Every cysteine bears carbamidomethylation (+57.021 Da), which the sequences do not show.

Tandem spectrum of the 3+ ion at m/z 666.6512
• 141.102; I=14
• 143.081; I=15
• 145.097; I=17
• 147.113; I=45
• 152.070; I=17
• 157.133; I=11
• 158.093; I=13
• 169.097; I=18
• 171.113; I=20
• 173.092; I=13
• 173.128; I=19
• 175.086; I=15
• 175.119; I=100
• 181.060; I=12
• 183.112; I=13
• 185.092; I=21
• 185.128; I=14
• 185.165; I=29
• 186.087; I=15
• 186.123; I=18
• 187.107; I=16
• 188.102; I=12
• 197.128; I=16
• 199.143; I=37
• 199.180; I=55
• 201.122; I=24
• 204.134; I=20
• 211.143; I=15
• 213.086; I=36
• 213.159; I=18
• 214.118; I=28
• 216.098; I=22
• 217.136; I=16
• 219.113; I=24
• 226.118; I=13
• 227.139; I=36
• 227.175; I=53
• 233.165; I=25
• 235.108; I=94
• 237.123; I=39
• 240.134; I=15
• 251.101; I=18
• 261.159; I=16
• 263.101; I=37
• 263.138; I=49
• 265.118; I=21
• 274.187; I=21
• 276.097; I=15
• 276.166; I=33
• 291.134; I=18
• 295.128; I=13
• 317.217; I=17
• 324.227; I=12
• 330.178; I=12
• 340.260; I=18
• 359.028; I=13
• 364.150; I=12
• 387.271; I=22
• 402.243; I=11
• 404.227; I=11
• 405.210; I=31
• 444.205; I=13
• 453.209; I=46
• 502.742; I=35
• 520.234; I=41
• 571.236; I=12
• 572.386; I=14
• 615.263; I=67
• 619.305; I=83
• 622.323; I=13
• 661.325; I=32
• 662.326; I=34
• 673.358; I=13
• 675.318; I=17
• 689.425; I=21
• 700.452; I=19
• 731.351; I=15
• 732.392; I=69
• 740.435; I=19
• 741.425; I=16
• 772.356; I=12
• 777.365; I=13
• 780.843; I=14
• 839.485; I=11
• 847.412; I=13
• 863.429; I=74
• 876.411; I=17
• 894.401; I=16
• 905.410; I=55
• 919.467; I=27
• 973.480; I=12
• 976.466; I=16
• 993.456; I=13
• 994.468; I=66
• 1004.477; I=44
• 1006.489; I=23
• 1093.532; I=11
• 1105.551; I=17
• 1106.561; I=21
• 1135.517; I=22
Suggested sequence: HAHLTDTEVMMLVDETR [very strong]
PTMs: none | Chemical formula: C83H136N24O29S2 | Calculated monoisotopic mass: 1996.9346 Da | Precursor error: -1.4 ppm | Matched intensity: 30% | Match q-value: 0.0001 | From protein: Prefoldin subunit 1 (PFDN1, B5G1I3) | Species: Taeniopygia guttata | Measured neutral mass: 1996.932 Da
Annotation:
175.12: y1
619.31: y5
863.43: y7
732.39: y6
994.47: y8
905.41: b8
453.21: b8^2
1004.48: b9
520.23: y4
502.74: b9^2
276.17: y2
405.21: y3
1135.52: b10
675.32: b6
976.47: y8-H2O
158.09: y1-NH3
444.21: b8-H2O^2
1093.53: y9

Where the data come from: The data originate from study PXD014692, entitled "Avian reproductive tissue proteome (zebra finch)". Sample source (organism): Taeniopygia guttata. Sample details: run type: fraction series; extract: RIPA buffer protein extract, SDS-PAGE in-gel tryptic digest. The digest was prepared with trypsin. Fragment spectra were generated by HCD and measured on Q Exactive.